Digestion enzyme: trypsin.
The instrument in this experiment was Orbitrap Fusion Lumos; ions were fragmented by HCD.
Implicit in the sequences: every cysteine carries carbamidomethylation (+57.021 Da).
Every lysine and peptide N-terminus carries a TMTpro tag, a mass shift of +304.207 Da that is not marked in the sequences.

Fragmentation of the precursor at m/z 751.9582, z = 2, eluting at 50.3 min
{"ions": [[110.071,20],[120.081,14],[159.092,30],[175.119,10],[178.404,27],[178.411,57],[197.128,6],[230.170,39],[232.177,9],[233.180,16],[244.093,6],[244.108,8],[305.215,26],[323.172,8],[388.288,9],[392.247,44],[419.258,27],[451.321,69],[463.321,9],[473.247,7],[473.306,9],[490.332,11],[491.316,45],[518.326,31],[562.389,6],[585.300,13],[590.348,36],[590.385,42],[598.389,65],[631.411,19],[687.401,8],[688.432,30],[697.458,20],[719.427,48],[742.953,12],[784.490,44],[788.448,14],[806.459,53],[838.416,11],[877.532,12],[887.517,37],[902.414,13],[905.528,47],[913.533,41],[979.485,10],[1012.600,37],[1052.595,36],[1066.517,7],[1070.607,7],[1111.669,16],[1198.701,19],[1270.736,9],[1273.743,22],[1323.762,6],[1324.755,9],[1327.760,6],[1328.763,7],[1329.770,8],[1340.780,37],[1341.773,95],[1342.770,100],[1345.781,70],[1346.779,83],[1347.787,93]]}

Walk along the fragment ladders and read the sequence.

With a charge of 2+, the precursor at m/z 751.9582 amounts to 1501.902 Da as a neutral molecule.

y series, reading in from the C-terminus, initial value water plus a proton (19.018):
y1 451.321: +432.303 = K(+304.21)
y2 598.389: +147.068 = F
y3 697.458: +99.069 = V
y4 784.490: +87.032 = S
y5 913.533: +129.043 = E
y6 1012.600: +99.067 = V
y7 1111.669: +99.069 = V
Taking the last y ion from MH+ leaves 391.24 = S with the terminal +304.21

b series (read from the N-terminus; start 1.007, a proton):
b1 392.247: +391.240 = S with the terminal +304.21
b2 491.316: +99.069 = V
b3 590.385: +99.069 = V
b4 719.427: +129.042 = E
b5 806.459: +87.032 = S
b6 905.528: +99.069 = V
b7 1052.595: +147.067 = F
MH+ less water exceeds the last b ion by 432.30, corresponding to K(+304.21)

The matched sequence, SVVESVFK, has a theoretical mass of 1501.900 Da.

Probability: 99%
Interpreted peaks:
* 120.08 = immonium F
* 305.22 = whole tag
* 392.25 = b1
* 451.32 = y1
* 463.32 = a2
* 473.31 = b2-H2O
* 491.32 = b2
* 562.39 = a3
* 590.39 = b3
* 598.39 = y2
* 697.46 = y3
* 719.43 = b4
* 742.95 = p-H2O++
* 784.49 = y4
* 788.45 = b5-H2O
* 806.46 = b5
* 877.53 = a6
* 887.52 = b6-H2O
* 905.53 = b6
* 913.53 = y5
* 1012.60 = y6
* 1052.60 = b7
* 1111.67 = y7